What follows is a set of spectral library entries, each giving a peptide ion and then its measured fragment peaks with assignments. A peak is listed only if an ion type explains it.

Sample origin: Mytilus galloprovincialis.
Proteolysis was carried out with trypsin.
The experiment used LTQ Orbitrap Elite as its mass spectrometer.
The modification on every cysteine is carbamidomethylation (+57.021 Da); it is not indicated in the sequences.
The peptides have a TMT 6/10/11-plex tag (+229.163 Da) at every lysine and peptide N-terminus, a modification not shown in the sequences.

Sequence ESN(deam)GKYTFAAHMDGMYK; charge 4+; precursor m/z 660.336
102.0546 4 immonium E
110.0707 95 immonium H
120.0804 21 immonium F
136.0751 16 immonium Y
230.1696 100 whole tag
304.0955 5 int MDG
359.2108 6 b1+
376.2750 50 y1+
446.2424 4 b2+
488.2785 6 b5++
539.3376 22 y2+
561.2701 25 b3+
569.8070 3 b6++
578.3516 20 int GKY
670.3732 6 y3+
693.3758 10 int N(deam)GKY
727.3979 21 y4+
842.4281 22 y5+
973.4644 12 y6+
1221.6401 10 b7-H2O+
1239.6582 24 b7+
1358.7295 20 a8+
1386.7266 32 b8+
1429.7603 21 a9+
1457.7644 26 b9+
1528.8005 28 b10+
P(correct): 99%